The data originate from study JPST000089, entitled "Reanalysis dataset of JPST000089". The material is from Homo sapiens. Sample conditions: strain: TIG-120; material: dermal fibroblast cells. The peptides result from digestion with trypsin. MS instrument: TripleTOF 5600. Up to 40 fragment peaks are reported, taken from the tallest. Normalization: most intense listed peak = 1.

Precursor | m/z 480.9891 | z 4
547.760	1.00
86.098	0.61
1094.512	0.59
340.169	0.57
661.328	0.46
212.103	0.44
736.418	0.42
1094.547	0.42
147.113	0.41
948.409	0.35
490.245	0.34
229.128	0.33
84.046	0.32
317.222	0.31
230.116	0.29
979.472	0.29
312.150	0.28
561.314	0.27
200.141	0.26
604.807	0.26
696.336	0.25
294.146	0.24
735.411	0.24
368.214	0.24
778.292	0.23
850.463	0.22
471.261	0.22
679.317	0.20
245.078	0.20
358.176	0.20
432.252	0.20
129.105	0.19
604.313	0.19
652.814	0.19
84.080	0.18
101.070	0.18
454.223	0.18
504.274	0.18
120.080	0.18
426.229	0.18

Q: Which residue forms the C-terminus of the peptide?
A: K = lysine.

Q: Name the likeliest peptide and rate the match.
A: {"AGTQIENIDEDFRDGLK": "99%"}

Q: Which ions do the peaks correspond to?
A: 147.11 [y1], 317.22 [y3], 432.25 [y4], 735.41 [y6], 368.21 [y6^2], 850.46 [y7], 979.47 [y8], 490.25 [y8^2], 1094.51 [y9], 547.76 [y9^2], 604.31 [y10^2], 661.33 [y11^2], 230.12 [b3], 358.18 [b4], 471.26 [b5], 129.11 [y1-H2O], 652.81 [y11-NH3^2], 212.10 [b3-H2O], 340.17 [b4-H2O], 454.22 [b5-NH3], 696.34 [b7-H2O], 101.07 [a2], 245.08 [internal-DE], 84.05 [immonium E-H2O], 86.10 [immonium L/I], 120.08 [immonium F]

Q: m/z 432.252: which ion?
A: Ion: y4. m/z: 432.252. Corresponds to the last 4 residues (DGLK), charge 1+.